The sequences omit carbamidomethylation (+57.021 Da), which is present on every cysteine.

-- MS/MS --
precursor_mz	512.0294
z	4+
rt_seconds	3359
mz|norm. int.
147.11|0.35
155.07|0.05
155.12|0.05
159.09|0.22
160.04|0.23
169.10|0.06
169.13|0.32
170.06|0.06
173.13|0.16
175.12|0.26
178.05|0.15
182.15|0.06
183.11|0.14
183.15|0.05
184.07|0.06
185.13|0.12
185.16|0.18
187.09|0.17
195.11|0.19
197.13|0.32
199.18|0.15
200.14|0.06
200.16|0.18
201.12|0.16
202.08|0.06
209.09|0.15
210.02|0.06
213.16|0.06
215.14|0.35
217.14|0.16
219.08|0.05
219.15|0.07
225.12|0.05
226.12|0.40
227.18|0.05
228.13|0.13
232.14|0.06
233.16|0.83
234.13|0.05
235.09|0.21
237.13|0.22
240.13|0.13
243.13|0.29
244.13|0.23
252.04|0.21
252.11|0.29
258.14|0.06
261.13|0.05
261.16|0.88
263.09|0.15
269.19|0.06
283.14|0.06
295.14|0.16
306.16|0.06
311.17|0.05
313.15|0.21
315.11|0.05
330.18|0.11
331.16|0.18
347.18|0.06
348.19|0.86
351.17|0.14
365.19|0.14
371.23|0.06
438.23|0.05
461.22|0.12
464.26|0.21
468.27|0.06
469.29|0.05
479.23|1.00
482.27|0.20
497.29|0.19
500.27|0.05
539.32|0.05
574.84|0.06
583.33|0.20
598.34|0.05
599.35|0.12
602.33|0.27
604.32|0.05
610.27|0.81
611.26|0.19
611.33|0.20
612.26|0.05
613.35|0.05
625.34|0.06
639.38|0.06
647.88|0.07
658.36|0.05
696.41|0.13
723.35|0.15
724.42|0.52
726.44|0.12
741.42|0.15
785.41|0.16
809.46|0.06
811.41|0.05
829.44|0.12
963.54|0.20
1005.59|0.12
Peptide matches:
  FLVHNIKELEVLMMSNK | firm
Modifications: none; Formula: C92H153N23O25S2; Calculated mass: 2044.0849 Da; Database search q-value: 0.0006; Measured neutral mass: 2044.088 Da
Peak assignments:
  147.11 y(1)
  233.16 a(2)
  244.13 y(2)-NH3
  261.16 b(2)
  330.18 y(3)-H2O
  331.16 y(3)-NH3
  348.19 y(3)
  365.19 internal-HNI
  371.23 internal-IKE
  461.22 y(4)-H2O
  469.29 a(4)
  479.23 y(4)
  482.27 b(8)-H2O^2
  497.29 b(4)
  500.27 internal-KELE
  583.33 a(5)
  610.27 y(5)
  611.33 b(5)
  723.35 y(6)
  724.42 b(6)
  963.54 b(8)-H2O

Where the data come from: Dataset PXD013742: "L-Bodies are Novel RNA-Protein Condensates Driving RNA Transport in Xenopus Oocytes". The biological material was derived from Xenopus laevis. The sample: material: oocyte lysate, cross-linked, size-exclusion void-volume fractions; time: stage II oocyte. Digestion protease: trypsin. Source instrument: Q Exactive.